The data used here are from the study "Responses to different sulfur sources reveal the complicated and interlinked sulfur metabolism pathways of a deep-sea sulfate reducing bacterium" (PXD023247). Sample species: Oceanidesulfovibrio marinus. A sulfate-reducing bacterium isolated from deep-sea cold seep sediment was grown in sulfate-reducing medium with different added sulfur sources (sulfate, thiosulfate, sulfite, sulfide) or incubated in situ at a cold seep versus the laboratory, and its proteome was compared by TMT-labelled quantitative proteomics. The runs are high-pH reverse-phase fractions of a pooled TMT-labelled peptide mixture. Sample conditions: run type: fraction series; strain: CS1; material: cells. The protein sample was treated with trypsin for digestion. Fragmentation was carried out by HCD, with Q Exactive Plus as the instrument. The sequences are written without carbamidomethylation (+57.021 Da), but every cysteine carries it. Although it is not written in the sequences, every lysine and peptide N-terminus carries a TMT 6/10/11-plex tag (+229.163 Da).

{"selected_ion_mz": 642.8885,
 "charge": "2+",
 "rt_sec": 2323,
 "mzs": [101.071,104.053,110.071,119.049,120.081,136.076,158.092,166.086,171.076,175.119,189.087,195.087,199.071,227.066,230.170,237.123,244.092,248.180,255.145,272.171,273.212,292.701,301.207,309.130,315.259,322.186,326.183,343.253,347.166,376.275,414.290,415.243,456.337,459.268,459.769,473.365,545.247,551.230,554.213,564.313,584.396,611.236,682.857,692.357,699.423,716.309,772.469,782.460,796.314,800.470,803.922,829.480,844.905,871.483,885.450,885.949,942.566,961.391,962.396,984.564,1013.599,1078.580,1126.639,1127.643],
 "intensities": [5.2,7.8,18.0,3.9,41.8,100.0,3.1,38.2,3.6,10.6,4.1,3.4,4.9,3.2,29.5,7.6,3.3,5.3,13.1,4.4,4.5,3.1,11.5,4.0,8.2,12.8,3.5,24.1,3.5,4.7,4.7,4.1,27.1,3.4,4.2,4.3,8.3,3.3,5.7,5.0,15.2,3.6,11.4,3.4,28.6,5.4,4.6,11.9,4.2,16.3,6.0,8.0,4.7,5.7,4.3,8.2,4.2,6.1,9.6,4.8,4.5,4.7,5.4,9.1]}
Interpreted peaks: 230.17: intact tag | 255.15: y2-NH3 | 301.21: b1 | 175.12: y1 | 829.48: b6 | 871.48: y8 | 984.56: y9 | 414.29: b2 | 273.21: a1 | 1013.60: b8 | 272.17: y2 | 942.57: b7 | 326.18: y3-NH3 | 158.09: y1-NH3
Likeliest peptide: AICVVGLAPR
Match confidence: 90%
Molecular formula: C54[13C]4H102N15[15N]O14S